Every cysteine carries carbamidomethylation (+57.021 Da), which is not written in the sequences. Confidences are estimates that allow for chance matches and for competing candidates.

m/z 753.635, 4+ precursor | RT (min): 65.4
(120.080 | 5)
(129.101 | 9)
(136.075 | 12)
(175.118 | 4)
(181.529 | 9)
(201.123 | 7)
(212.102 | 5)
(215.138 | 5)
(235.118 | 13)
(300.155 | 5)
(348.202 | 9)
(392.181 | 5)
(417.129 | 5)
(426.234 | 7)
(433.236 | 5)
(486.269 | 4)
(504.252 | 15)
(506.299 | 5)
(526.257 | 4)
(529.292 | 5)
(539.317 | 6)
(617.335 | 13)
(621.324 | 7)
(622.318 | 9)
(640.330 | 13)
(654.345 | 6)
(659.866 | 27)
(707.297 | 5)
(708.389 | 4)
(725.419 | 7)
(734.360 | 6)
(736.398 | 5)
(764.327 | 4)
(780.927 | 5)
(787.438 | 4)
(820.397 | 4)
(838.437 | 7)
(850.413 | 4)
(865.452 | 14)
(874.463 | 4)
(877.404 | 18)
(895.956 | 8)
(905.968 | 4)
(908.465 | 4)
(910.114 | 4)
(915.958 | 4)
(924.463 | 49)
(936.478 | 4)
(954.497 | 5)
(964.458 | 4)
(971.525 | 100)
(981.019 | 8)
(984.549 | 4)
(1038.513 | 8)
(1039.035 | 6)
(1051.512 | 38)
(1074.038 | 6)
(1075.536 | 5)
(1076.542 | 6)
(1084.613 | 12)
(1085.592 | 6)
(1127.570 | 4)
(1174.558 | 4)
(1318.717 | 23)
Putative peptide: TKLYDMIADLGDDELPHIPSGIINQSR
Confidence: 99%
Modified residues: none
Molecular formula: C131H211N35O44S
Theoretical neutral mass: 3010.5070 Da
Explained intensity: 71%
Cleavages seen: 17 of 26
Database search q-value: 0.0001
Precursor neutral mass: 3010.511 Da
Order not shown by the fragments: T1-Y4, M6-I7, E14-L15, P16-H17, G21-I22, N24-S26
Interpreted peaks: 136.075: imm. Y, 175.118: y1, 235.118: int. PH, 300.155: int. IAD, 348.202: int. LPH, 392.181: int. LYD, 433.236: b7++, 486.269: y9++, 504.252: y4, 506.299: b4, 526.257: b9++, 617.335: y5, 621.324: b5, 654.345: y18+++, 659.866: y12++, 734.360: b6-H2O, 780.927: y14++, 787.438: y7, 838.437: y15++, 865.452: b7, 874.463: y8, 895.956: y16++, 915.958: y17-NH3++, 924.463: y17++, 936.478: b8, 954.497: y9-NH3, 964.458: b17++, 971.525: y9, 981.019: y18++, 1038.513: y19++, 1051.512: b9, 1074.038: y20++, 1084.613: y10, 1318.717: y12

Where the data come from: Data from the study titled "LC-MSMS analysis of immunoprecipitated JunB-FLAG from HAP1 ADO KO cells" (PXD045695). The sample originates from Homo sapiens. The study asks whether N-terminal cysteine proteins are acetylated by NatA or oxidised by the oxygen-sensing enzyme ADO. Here, FLAG-tagged JunB was immunoprecipitated from ADO knockout HAP1 cells treated with control siRNA or siRNA against NAA10 or NAA20, with two biological replicates each. The JunB N-terminal acetylation status was then determined by LC-MS/MS. Recorded for this sample: strain: HAP1; material: cells; genotype: ADO knockout, transfected with JUNB-FLAG plasmid; health: chronic myelogenous leukemia derived cell line; treatment: non-targeting control siRNA; dose: 25 nM siRNA; medium: IMDM; extract: JUNB-FLAG immunoprecipitation (Flag-Trap), Arg-C digest. Mass spectrometer Orbitrap Eclipse, fragmentation HCD.